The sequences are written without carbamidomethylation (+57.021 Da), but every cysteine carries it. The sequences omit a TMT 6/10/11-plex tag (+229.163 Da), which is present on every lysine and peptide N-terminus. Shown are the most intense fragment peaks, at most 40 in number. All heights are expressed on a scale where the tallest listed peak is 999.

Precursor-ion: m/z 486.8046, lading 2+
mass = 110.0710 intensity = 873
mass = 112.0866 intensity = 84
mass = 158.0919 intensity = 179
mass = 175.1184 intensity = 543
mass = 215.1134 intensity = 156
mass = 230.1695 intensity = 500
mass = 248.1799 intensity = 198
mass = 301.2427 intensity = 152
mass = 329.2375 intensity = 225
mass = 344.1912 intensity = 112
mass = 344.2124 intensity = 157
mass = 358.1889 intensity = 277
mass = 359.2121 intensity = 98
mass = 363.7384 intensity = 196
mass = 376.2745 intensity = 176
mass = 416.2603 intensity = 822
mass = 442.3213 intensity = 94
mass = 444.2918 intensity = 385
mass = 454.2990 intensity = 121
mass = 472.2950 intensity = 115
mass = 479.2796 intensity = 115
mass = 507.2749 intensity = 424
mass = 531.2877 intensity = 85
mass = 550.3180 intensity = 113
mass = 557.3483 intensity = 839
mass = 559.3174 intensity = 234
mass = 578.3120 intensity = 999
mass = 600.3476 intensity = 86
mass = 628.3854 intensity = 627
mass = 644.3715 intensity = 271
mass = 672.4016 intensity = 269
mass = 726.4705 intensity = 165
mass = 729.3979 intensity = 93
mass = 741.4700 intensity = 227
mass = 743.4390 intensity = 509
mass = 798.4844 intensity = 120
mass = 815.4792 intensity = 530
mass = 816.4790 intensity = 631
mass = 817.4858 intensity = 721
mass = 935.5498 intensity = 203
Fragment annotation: 175.12 (y1 +R), 416.26 (y4 +ALG), 531.29 (y5 +D), 644.37 (y6 +I), 329.24 (b1 +V), 442.32 (b2 +I), 557.35 (b3 +D), 628.39 (b4 +A), 741.47 (b5 +L), 798.48 (b6 +G), 158.09 (y1-NH3), 215.11 (y2-NH3), 301.24 (a1), 112.09 (imm(R-NH3)), 230.17 (whole tag)
Best hit: VIDALGR, probability 99%
Chemical formula: C40[13C]4H78N11[15N]O12
Monoisotopic mass: 971.5967 Da
Cleavages seen: 6 of 6
Protein match: Uncharacterized protein (CTHT_0033720, G0S5V1)
Protein positions: 868-874
Protein's organism: Chaetomium thermophilum

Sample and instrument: The sample was sourced from Thermochaetoides thermophila. Sample details: strain: CGMCC 3.17990; material: mycelium; medium: CCM medium; time: 3 days growth; temperature: 30, 50 and 55 °C mixed in one TMT set; fraction: 10. Digested with trypsin. Instrument and fragmentation method: Q Exactive Plus, HCD.